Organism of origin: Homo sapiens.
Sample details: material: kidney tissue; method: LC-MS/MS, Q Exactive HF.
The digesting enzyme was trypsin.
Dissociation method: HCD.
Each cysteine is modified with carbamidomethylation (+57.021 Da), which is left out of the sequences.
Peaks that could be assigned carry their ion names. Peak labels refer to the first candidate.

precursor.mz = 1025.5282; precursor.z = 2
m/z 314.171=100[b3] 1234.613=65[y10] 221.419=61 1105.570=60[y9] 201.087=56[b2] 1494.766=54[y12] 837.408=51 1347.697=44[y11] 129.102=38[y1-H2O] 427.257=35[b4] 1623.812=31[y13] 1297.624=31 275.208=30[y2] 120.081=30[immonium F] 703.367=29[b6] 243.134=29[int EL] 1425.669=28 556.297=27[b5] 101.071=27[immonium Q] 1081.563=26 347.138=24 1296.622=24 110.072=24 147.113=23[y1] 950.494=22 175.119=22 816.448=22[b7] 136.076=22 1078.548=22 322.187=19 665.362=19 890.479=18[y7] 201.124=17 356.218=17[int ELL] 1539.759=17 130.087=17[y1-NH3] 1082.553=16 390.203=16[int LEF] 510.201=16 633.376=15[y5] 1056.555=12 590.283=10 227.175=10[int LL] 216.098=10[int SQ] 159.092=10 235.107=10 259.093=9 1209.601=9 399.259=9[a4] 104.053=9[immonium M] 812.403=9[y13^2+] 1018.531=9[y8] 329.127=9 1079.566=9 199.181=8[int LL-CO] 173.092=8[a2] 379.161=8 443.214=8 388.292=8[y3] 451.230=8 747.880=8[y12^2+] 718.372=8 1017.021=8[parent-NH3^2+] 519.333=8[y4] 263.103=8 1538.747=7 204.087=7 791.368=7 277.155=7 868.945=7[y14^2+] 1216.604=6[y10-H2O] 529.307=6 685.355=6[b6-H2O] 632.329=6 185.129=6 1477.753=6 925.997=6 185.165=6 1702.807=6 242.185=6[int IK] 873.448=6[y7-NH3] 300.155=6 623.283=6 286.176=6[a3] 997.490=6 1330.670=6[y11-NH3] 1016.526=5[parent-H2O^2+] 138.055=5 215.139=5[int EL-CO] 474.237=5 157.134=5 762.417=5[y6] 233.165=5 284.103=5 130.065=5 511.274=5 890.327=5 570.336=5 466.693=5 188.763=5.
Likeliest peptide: AELLEFLESQQENMIKK, 99%
Modifications: none; Theoretical neutral mass: 2049.0452 Da; Explained intensity: 57%; Protein's organism: Homo sapiens; Order not shown by the fragments: A1-E2